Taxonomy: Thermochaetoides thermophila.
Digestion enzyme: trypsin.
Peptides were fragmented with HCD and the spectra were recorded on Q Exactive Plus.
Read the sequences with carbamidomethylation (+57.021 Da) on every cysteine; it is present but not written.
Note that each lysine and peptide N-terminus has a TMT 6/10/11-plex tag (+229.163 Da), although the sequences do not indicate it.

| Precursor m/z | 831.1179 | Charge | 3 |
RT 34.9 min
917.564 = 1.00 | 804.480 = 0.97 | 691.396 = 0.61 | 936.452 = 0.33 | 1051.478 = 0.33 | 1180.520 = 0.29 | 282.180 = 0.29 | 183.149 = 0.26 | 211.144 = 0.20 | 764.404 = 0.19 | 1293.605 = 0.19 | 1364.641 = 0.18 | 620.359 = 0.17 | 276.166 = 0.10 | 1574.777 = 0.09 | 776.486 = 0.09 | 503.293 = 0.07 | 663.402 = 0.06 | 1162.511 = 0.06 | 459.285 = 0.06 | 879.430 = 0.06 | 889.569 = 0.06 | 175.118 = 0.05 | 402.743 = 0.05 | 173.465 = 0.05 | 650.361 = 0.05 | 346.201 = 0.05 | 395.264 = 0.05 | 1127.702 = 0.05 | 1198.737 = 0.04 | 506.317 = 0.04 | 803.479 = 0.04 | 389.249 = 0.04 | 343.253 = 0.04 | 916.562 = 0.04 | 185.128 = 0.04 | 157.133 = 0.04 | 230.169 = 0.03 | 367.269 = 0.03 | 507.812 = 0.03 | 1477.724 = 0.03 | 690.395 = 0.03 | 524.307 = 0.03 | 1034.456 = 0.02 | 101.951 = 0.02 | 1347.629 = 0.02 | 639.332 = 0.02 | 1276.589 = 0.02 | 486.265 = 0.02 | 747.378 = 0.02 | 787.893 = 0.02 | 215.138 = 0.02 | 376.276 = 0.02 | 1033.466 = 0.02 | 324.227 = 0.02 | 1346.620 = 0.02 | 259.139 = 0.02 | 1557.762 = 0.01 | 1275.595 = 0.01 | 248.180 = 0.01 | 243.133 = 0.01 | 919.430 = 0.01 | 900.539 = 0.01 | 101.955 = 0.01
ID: LYNALLPIALEDGDNFNITR [firm]
Formula: C110[13C]4H180N27[15N]O34
Calculated monoisotopic mass: 2490.3321 Da
Precursor mass error: -0.1 ppm
Bond coverage: 19 of 19
Protein: General negative regulator of transcription subunit 1 (CTHT_0042750, G0SAL9)
Position in protein: 379-398
Species: Chaetomium thermophilum
Precursor neutral mass: 2490.332 Da
Ions assigned: internal AL-CO 157.133; y_1 175.118; internal LP-CO 183.149; internal AL 185.128; internal LP 211.144; internal IT 215.138; tag ion 230.169; internal LE 243.133; y_2-NH3 259.139; y_2 276.166; internal PIA 282.180; internal LLP 324.227; b_1 343.253; y_3 389.249; internal ALLP 395.264; y_4-NH3 486.265; y_4 503.293; b_2 506.317; internal PIALE 524.307; b_3 620.359; internal PIALED 639.332; y_5 650.361; a_4 663.402; b_4 691.396; y_6-NH3 747.378; y_6 764.404; a_5 776.486; y_14 2+ 787.893; b_5 804.480; y_7 879.430; a_6 889.569; b_6-NH3 900.539; b_6 917.564; y_8-NH3 919.430; y_8 936.452; y_9-H2O 1033.466; y_9-NH3 1034.456; y_9 1051.478; b_8 1127.702; y_10-H2O 1162.511; y_10 1180.520; b_9 1198.737; y_11-H2O 1275.595; y_11-NH3 1276.589; y_11 1293.605; y_12-H2O 1346.620; y_12-H2O iso1 1347.629; y_12 1364.641; y_13 1477.724; y_14-NH3 1557.762; y_14 1574.777